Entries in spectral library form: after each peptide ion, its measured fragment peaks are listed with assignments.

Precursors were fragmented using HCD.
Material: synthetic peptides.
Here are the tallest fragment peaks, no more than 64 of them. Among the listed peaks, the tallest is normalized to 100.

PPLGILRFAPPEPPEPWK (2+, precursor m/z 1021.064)
[1735.252, 11]
[1632.051, 13]
[1611.891, 46] "b15"
[1583.895, 61] "a15"
[1540.735, 13]
[1432.216, 12]
[1288.736, 100] "b12"
[1260.744, 88] "a12"
[1243.730, 12]
[1191.678, 28]
[1163.694, 14]
[1113.427, 13]
[1081.517, 13]
[1076.536, 17] "y9"
[1046.966, 12]
[1003.481, 13]
[995.448, 11]
[965.597, 53] "b9"
[948.567, 15] "b9-NH3"
[937.600, 42] "a9"
[894.571, 13] "b8"
[877.523, 13] "b8-NH3"
[868.529, 12]
[866.563, 16] "a8"
[768.367, 11]
[753.395, 98] "y6"
[747.496, 14] "b7"
[742.616, 11]
[726.345, 12]
[656.340, 20] "y5"
[644.868, 26] "b12++"
[625.312, 12]
[619.315, 17]
[596.343, 11]
[579.294, 14]
[531.826, 20] "b10++"
[484.617, 11]
[478.301, 17] "b5"
[430.245, 97] "y3"
[405.029, 11]
[365.220, 11] "b4"
[340.186, 12]
[333.192, 57] "y2"
[324.157, 48] "internal-PPE"
[302.151, 13]
[296.160, 14]
[284.140, 54] "internal-PW"
[280.953, 11]
[280.175, 11]
[256.144, 54] "internal-PW-CO"
[227.104, 14] "internal-PE"
[211.144, 26] "internal-PL"
[195.112, 16] "b2"
[183.150, 19] "internal-PL-CO"
[178.224, 17]
[175.119, 29]
[159.092, 14] "imm(W)"
[155.081, 15]
[147.112, 18] "y1"
[136.076, 21]
[129.102, 58] "y1-H2O"
[125.071, 19]
[120.080, 21] "imm(F)"
[110.071, 13]
Assignment confidence: 99%

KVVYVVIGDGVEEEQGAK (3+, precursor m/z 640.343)
[1231.575, 6] "y12"
[1118.495, 31] "y11"
[1101.464, 4] "y11-NH3"
[1100.482, 6] "y11-H2O"
[1061.474, 10] "y10"
[1030.593, 22] "b10"
[1019.540, 4]
[946.446, 19] "y9"
[889.428, 10] "y8"
[858.541, 4] "b8"
[835.453, 4]
[801.524, 16] "b7"
[790.358, 100] "y7"
[772.347, 20] "y7-H2O"
[688.439, 74] "b6"
[661.318, 35] "y6"
[660.444, 11] "a6"
[643.421, 3]
[643.303, 5] "y6-H2O"
[589.371, 48] "b5"
[561.376, 11] "a5"
[532.272, 22] "y5"
[514.260, 6] "y5-H2O"
[510.272, 9]
[490.303, 10] "b4"
[475.292, 4] "internal-YVVI"
[462.293, 4]
[461.277, 15] "internal-VVYV"
[426.306, 4]
[403.230, 16] "y4"
[396.226, 4]
[386.206, 12] "y4-NH3"
[385.215, 6]
[376.226, 4]
[362.207, 21] "internal-VVY"
[343.161, 5] "internal-IGDG"
[327.239, 10] "b3"
[309.228, 4] "b3-H2O"
[301.150, 4]
[299.244, 5] "a3"
[292.132, 3]
[286.141, 8] "internal-IGD"
[283.140, 13]
[275.171, 23] "y3"
[263.139, 12] "internal-VY"
[259.090, 4] "internal-EE"
[244.166, 5]
[241.082, 7] "internal-EE-H2O"
[235.145, 4] "internal-VY-CO"
[230.077, 6] "internal-GDG"
[226.118, 4]
[218.150, 4] "y2"
[213.159, 4] "internal-VI"
[185.165, 6] "internal-VI-CO"
[183.149, 12]
[181.098, 3]
[175.119, 4]
[173.056, 5] "internal-GD"
[157.097, 4] "internal-GV"
[147.113, 12] "y1"
[136.076, 12] "imm(Y)"
[130.087, 5] "y1-NH3"
[129.102, 28] "y1-H2O"
[120.081, 6]
Assignment confidence: 99%

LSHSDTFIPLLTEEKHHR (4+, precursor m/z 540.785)
[1049.547, 3] "y8"
[936.464, 4] "y7"
[901.442, 7] "b8"
[899.521, 5]
[835.418, 2] "y6"
[811.453, 2]
[798.468, 3]
[788.357, 34] "b7"
[770.346, 11] "b7-H2O"
[762.905, 2]
[760.360, 3] "a7"
[754.380, 3]
[753.881, 3]
[744.335, 2]
[741.465, 3]
[705.863, 8]
[704.342, 12]
[696.851, 2]
[687.382, 2]
[686.890, 3] "y11++"
[683.369, 2]
[681.362, 2]
[675.268, 3]
[654.804, 3]
[641.285, 4] "b6"
[630.346, 100] "y10++"
[623.280, 3] "b6-H2O"
[621.840, 3] "y10-H2O++ isotope"
[621.339, 3] "y10-H2O++"
[597.295, 2]
[581.819, 10] "y9++"
[577.330, 2] "y4"
[548.311, 2]
[537.295, 2]
[535.273, 3]
[534.615, 2]
[531.797, 9]
[525.278, 15] "y8++"
[516.272, 2] "y8-H2O++"
[515.752, 2]
[515.505, 2]
[468.735, 3] "y7++"
[450.253, 2]
[449.238, 5] "y3"
[437.230, 3]
[420.566, 30] "y10+++"
[394.681, 1] "b7++"
[380.683, 4]
[341.254, 2]
[324.226, 2] "internal-IPL"
[312.178, 2] "y2"
[213.159, 3]
[211.144, 7] "internal-IP"
[201.124, 2] "b2"
[185.165, 6]
[183.149, 8] "internal-IP-CO"
[182.081, 7]
[175.119, 3] "y1"
[165.054, 1]
[147.112, 2]
[136.076, 3]
[129.102, 5]
[120.081, 7] "imm(F)"
[110.071, 2] "imm(H)"
Assignment confidence: 99%

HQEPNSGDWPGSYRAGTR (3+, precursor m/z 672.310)
[1150.568, 6] "y10"
[1133.532, 10]
[964.492, 8] "y9"
[947.472, 32] "y9-NH3"
[939.423, 9] "y17++"
[930.915, 8] "y17-NH3++"
[930.438, 6]
[922.462, 6]
[904.461, 11]
[875.404, 9] "y16++"
[866.385, 8] "y16-H2O++"
[850.417, 12] "y8-NH3"
[810.879, 49] "y15++"
[802.367, 9] "y15-NH3++"
[801.883, 6] "y15-H2O++"
[793.384, 7]
[762.355, 10] "y14++"
[753.841, 6] "y14-NH3++"
[705.333, 8] "y13++"
[654.325, 6]
[628.333, 6]
[575.791, 100] "y10++"
[567.282, 15] "y10-NH3++"
[566.784, 7] "y10-H2O++"
[558.766, 8]
[482.750, 24] "y9++"
[474.237, 12] "y9-NH3++"
[471.182, 13] "internal-PNSGD"
[414.269, 8]
[404.225, 9] "y4"
[395.167, 11] "b3"
[387.167, 19]
[386.167, 18]
[377.157, 30] "b3-H2O"
[370.138, 6]
[369.155, 9]
[360.130, 17]
[323.135, 7]
[316.098, 6]
[286.175, 28]
[266.124, 28] "b2"
[249.099, 24] "b2-NH3"
[248.113, 8] "b2-H2O"
[244.164, 9]
[241.082, 6]
[233.129, 7]
[230.113, 8] "internal-AGT"
[227.102, 8] "internal-EP"
[226.119, 6]
[213.086, 6]
[212.103, 17] "internal-PN"
[199.107, 6] "internal-EP-CO"
[185.091, 9]
[175.119, 29] "y1"
[167.081, 8]
[159.092, 17] "imm(W)"
[155.093, 29]
[147.113, 15]
[143.118, 7]
[136.075, 14] "imm(Y)"
[130.086, 8]
[129.102, 43]
[120.080, 11]
[110.071, 90] "imm(H)"
Assignment confidence: 99%